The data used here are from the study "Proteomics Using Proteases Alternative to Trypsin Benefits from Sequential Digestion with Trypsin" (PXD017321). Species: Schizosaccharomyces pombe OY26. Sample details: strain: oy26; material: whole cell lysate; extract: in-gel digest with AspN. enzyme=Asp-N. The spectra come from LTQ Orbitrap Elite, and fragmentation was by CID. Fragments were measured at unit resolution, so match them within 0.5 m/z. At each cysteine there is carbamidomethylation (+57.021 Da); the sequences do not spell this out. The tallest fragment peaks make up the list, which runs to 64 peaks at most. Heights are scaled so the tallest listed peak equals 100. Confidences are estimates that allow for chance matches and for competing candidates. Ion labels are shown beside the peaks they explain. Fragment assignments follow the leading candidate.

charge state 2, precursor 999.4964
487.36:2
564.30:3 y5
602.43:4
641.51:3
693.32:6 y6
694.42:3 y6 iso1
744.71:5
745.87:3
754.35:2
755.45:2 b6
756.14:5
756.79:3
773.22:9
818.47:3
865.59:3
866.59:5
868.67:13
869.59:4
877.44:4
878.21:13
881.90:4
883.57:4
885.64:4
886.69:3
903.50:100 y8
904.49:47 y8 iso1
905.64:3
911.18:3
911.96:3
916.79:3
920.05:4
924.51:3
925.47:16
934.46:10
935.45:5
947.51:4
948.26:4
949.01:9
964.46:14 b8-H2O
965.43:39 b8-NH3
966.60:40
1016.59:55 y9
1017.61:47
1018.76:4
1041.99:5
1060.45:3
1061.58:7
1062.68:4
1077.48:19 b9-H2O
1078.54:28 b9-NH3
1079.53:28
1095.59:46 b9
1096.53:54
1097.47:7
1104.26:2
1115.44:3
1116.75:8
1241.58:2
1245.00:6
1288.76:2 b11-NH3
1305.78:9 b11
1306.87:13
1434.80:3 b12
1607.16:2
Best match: DYNFNTQVLPIEFDGLL
Confidence in the match: probable
Modifications: none
Molecular formula: C93H136N20O29
Intensity explained: 49%
Bonds covered: 5 of 16
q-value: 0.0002
Observed mass: 1996.978 Da